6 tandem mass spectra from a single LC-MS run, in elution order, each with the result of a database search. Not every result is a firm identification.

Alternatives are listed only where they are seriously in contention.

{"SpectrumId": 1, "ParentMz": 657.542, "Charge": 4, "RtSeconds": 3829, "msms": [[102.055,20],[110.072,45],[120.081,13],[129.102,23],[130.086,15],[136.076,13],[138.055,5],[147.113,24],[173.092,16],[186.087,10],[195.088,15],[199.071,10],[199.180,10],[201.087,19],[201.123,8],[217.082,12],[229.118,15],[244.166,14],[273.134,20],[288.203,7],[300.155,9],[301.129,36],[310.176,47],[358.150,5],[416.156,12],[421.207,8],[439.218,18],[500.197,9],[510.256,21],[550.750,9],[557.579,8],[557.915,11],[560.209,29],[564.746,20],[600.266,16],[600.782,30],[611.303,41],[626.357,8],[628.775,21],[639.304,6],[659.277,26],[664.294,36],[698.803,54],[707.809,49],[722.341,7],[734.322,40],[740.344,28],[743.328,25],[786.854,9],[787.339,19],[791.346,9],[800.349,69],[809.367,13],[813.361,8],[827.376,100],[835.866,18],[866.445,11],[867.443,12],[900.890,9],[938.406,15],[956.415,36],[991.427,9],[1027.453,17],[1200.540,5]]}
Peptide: HYDSGVQFGHAGASANAESETAEYK at M+1
Posterior probability: 99%
Monoisotopic mass: 2625.1368 Da | Cleavages seen: 21 of 24 | Neutral mass: 2626.139 Da (M+1 peak)
Annotated peaks: 102.055 is imm E | 110.072 is imm H | 120.081 is imm F | 129.102 is y1-18 | 130.086 is y1-17 | 136.076 is imm Y | 147.113 is y1 | 173.092 is int TA | 186.087 is int AN | 195.088 is int GH | 199.071 is int ES-18 | 201.087 is int AE | 217.082 is int ES | 273.134 is a2 | 301.129 is b2 | 310.176 is y2 | 416.156 is b3 | 421.207 is y3-18 | 439.218 is y3 | 510.256 is y4 | 557.579 is b17^3+ | 557.915 is b17^3+ iso1 | 560.209 is b5 | 564.746 is b10^2+ | 600.266 is b11^2+ | 611.303 is y5 | 628.775 is b12^2+ | 659.277 is b6 | 664.294 is b13^2+ | 698.803 is b14-18^2+ | 707.809 is b14^2+ | 722.341 is y6-18 | 734.322 is b15-18^2+ | 740.344 is y6 | 743.328 is b15^2+ | 787.339 is b7 | 791.346 is b16-18^2+ | 800.349 is b16^2+ | 809.367 is y7-18 | 827.376 is y7 | 835.866 is b17^2+ | 938.406 is y8-18 | 956.415 is y8 | 991.427 is b9 | 1027.453 is y9

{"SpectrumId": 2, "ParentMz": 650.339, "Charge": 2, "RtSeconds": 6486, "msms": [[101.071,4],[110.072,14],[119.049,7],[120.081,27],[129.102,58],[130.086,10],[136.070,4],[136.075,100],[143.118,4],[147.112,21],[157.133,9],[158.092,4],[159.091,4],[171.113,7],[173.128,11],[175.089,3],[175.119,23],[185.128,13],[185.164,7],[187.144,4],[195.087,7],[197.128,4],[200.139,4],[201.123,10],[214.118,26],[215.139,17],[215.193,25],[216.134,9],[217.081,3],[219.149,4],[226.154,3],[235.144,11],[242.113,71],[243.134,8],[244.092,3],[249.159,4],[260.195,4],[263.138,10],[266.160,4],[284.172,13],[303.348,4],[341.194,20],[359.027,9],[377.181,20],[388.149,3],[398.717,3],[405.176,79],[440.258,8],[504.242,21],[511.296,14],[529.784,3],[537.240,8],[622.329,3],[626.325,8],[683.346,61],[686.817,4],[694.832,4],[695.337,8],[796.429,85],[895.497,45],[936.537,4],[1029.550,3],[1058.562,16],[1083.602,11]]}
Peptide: (+27.99)-NVYVIGDAVGHK
Posterior probability: 85%
Monoisotopic mass: 1298.6619 Da | Cleavages seen: 10 of 11 | Neutral mass: 1298.663 Da
Annotated peaks: 110.072 is imm H | 129.102 is y1-18 | 130.086 is y1-17 | 136.075 is imm Y | 143.118 is int IG-28 | 147.112 is y1 | 171.113 is int IG | 195.087 is int GH | 214.118 is a2 | 235.144 is int VY-28 | 242.113 is b2 | 244.092 is int GDA | 263.138 is int VY | 266.160 is y2-18 | 284.172 is y2 | 341.194 is y3 | 377.181 is a3 | 388.149 is b3-17 | 398.717 is y8^2+ | 405.176 is b3 | 440.258 is y4 | 504.242 is b4 | 511.296 is y5 | 529.784 is y10^2+ | 626.325 is y6 | 683.346 is y7 | 796.429 is y8 | 895.497 is y9 | 1058.562 is y10

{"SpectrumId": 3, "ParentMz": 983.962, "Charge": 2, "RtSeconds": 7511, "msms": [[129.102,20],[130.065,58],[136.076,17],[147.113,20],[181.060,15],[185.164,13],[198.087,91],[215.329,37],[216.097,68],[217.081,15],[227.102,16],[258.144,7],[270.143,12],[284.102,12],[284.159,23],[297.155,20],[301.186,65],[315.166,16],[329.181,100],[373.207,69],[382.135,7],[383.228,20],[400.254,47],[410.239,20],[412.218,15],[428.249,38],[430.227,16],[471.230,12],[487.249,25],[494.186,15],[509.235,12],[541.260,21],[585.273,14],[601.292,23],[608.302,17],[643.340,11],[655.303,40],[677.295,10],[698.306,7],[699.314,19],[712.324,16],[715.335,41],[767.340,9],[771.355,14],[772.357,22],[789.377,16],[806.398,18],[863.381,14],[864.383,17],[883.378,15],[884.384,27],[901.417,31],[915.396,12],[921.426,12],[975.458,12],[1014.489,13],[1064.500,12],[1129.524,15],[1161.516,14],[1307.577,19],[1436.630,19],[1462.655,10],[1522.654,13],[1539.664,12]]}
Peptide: no peptide assigned
Neutral mass: 1965.909 Da

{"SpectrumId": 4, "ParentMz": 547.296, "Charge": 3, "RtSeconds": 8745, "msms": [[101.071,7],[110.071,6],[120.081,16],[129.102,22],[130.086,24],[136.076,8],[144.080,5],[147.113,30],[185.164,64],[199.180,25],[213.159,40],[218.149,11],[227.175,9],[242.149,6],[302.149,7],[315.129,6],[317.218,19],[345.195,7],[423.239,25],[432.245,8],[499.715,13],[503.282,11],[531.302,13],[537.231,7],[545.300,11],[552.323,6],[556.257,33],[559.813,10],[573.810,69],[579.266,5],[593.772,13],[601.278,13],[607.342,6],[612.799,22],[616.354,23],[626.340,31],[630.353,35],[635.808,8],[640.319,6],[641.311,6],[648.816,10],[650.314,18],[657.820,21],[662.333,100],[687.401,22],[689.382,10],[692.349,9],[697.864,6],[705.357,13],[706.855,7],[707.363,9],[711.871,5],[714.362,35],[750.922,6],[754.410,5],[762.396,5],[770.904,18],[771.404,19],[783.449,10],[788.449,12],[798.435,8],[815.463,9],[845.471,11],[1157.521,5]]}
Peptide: VLIIGGAIANFTDVAK with a calcium ion in place of two protons (+37.947 Da) (unlocalised)
Posterior probability: 40%
Neutral mass: 1638.866 Da
Annotated peaks: 120.081 is imm F | 129.102 is y1-18 | 130.086 is y1-17 | 147.113 is y1 | 185.164 is a2 | 213.159 is b2 | 218.149 is y2 | 242.149 is int GAI | 317.218 is y3 | 601.278 is y12^2+ | 648.816 is y13-18^2+ | 657.820 is y13^2+ | 705.357 is y14-18^2+ | 714.362 is y14^2+ | 762.396 is y15-17^2+ | 770.904 is y15^2+ | 771.404 is y15^2+ iso1

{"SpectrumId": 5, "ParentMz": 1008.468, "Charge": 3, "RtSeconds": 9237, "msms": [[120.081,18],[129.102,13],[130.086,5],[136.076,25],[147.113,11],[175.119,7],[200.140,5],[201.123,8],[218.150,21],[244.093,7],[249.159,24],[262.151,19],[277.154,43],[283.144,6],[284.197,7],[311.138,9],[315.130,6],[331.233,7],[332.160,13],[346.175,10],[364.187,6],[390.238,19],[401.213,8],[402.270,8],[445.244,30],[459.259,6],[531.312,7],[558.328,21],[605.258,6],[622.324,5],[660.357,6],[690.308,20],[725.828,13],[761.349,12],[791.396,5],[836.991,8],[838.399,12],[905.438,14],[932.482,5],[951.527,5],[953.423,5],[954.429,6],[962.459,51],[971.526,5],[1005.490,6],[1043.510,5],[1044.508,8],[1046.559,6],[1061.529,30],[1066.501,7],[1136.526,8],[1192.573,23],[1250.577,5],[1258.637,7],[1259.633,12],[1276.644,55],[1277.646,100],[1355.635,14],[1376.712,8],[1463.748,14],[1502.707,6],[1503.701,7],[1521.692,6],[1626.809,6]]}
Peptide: no confident match
Neutral mass: 3022.382 Da

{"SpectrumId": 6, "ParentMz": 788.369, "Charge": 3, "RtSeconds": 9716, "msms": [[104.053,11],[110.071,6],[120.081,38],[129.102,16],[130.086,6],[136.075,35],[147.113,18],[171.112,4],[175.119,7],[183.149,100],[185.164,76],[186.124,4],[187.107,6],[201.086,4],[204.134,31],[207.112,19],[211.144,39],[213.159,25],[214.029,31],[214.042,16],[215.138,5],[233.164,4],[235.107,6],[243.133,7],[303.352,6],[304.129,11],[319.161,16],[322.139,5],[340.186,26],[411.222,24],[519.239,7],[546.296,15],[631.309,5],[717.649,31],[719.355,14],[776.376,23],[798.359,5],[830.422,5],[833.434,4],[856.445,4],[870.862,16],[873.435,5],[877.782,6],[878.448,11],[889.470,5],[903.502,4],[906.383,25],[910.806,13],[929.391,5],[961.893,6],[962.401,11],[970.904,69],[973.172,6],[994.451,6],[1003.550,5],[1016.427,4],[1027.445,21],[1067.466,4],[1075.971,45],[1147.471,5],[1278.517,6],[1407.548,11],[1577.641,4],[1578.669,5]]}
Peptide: not identified
Neutral mass: 2362.085 Da

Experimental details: Metaproteogenomic study of filamentous chemosynthetic microbial biofilms at a shallow-water CO2/H2S gas vent, comparing a young biofilm (grown 4 days on glass slides) with an established filament community on rocks. One sample of each stage was analysed by label-free metaproteomics, with metagenomes used for protein identification. Recorded for this sample: organism: microbial mat metagenome (Epsilon- and Gammaproteobacteria); material: filamentous microbial biofilm; setting: shallow-water marine gas vent, about 3 m depth; extract: total protein, Laemmli buffer and urea, in-gel trypsin digest; method: label-free nanoLC-MS/MS, C18, Q Exactive HF, data-dependent acquisition. Proteins were digested with trypsin.